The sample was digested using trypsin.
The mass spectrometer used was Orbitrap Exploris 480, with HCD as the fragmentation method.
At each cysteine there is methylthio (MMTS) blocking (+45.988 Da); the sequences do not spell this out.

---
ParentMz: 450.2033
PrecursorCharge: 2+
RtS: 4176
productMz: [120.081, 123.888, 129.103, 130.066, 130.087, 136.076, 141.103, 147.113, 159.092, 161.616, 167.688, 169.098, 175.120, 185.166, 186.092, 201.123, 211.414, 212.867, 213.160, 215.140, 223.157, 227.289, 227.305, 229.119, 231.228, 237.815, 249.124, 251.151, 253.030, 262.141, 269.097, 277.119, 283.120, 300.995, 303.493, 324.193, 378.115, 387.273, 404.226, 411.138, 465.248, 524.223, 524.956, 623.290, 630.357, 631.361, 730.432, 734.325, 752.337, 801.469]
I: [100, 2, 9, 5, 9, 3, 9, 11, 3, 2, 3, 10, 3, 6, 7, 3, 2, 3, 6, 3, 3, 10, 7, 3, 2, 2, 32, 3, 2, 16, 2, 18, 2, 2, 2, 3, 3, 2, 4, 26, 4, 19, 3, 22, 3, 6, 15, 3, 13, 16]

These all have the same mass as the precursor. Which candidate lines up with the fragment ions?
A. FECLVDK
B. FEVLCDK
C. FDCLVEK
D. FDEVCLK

B.

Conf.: 99%
What each peak is: 120.081: imm. F, 129.103: y1-H2O, 130.087: y1-NH3, 147.113: y1, 185.166: int VL-CO, 201.123: int EV-CO, 213.160: int VL, 229.119: int EV, 249.124: a2, 262.141: y2, 277.119: b2, 378.115: int LCD, 411.138: y3, 524.223: y4, 623.290: y5, 734.325: y6-H2O, 752.337: y6